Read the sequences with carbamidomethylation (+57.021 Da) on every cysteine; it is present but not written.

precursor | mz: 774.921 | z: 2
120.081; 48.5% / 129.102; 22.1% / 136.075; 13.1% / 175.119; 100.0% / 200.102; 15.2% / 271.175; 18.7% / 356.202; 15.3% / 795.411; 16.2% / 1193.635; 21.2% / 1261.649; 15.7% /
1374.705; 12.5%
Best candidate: AQRGELVSCFLLR (prob. 0.90)
PTMs: only the fixed ones | Measured neutral mass: 1547.827 Da
Ions assigned: 120.081 -> imm(F), 175.119 -> y1, 200.102 -> b2, 271.175 -> y2-NH3, 356.202 -> b3, 795.411 -> y6, 1193.635 -> y10, 1261.649 -> b11, 1374.705 -> b12

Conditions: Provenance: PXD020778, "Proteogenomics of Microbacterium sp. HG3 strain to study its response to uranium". Source organism: Microbacterium sp. The sample: strain: HG3. Proteins were subjected to digestion with trypsin. The data come from Q Exactive HF.